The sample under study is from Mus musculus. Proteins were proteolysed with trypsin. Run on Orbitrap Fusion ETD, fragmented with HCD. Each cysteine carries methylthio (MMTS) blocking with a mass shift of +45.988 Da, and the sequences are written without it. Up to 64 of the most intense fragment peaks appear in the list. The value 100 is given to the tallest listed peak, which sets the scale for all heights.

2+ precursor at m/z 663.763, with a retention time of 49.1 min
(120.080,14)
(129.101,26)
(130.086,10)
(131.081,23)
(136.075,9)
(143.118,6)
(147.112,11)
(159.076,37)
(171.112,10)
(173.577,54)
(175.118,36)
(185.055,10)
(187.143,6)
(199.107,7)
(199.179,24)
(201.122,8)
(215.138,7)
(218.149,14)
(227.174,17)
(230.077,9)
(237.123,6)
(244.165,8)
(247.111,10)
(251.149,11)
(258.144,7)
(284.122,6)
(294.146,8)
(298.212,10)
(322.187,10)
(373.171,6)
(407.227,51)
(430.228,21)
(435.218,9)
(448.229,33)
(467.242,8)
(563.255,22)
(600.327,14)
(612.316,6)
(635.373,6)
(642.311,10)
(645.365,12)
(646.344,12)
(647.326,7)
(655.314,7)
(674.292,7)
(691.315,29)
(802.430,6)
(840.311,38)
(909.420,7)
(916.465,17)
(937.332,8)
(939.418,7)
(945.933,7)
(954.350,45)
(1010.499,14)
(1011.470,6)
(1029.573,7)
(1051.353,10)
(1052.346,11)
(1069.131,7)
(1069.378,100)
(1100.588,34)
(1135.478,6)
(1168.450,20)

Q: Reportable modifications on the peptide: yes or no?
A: Nope.

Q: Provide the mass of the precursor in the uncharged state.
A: Neutral mass = 2 × (m/z − 1.00728) = 1325.511 Da.

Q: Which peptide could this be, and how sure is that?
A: SAVDNCQDSWR
Confidence: almost certain

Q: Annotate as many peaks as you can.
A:
131.081,a2
143.118,AV-CO internal
159.076,b2
171.112,AV internal
175.118,y1
230.077,DN internal
258.144,b3
373.171,b4
448.229,y3
563.255,y4
674.292,y5-NH3
691.315,y5
840.311,y6
937.332,y7-NH3
954.350,y7
1052.346,y8-NH3
1069.378,y8
1168.450,y9

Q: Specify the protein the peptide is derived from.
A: 6-phosphogluconate dehydrogenase, decarboxylating (Pgd, Q9DCD0), residues 397 to 407.